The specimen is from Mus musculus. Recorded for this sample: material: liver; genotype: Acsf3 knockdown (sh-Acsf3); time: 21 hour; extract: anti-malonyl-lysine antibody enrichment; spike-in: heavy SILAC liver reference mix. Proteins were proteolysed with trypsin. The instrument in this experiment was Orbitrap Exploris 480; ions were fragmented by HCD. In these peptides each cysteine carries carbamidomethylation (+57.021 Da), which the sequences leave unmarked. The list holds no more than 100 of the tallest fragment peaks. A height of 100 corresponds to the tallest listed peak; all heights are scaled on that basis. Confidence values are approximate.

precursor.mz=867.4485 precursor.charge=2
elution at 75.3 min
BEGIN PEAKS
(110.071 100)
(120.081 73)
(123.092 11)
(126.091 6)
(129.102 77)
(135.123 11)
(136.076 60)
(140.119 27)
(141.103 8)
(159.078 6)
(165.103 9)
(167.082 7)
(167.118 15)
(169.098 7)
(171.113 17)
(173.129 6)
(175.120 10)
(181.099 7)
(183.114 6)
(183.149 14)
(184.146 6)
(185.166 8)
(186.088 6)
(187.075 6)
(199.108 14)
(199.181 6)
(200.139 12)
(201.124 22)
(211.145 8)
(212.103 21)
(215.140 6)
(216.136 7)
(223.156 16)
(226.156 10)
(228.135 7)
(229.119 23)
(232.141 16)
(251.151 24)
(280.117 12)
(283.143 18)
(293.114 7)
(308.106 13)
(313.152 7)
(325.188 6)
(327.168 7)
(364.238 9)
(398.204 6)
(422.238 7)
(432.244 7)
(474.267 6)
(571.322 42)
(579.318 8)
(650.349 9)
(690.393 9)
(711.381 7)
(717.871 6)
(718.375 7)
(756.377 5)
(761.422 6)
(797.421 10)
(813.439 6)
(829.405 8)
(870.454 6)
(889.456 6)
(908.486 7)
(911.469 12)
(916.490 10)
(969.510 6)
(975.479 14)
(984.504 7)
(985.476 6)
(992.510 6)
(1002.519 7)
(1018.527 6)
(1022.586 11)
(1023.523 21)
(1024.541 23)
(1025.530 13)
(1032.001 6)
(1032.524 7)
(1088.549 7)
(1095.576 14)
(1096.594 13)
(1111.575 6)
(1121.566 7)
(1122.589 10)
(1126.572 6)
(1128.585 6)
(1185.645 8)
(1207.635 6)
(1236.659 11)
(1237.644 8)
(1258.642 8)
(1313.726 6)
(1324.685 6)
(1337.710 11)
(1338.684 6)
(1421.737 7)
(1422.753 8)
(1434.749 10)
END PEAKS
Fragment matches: {"y5": 690.393, "y6 +A": 761.422, "y7 +F": 908.486, "y8 +D": 1023.523, "y9 +V": 1122.589, "y10 +N": 1236.659, "y11 +T": 1337.710, "y12 +P": 1434.749, "y12++": 717.871, "b2 +DL": 229.119, "y1-H2O": 135.123, "a2": 201.124, "internal-PTN": 313.152, "imm. F": 120.081, "imm. Y": 136.076, "y12++ isotope": 718.375}
Interpretation: DLAPTNVDFAFNLYK(+6.02) (0.90)
Chemical formula: C75[13C]6H118N18O24; Theoretical neutral mass: 1732.8768 Da; Precursor error: +3.3 ppm; Explained intensity: 23%; Bonds covered: 9 of 14; Protein: Corticosteroid-binding globulin (Serpina6, Q06770); Protein positions: 33-47; Measured neutral mass: 1732.882 Da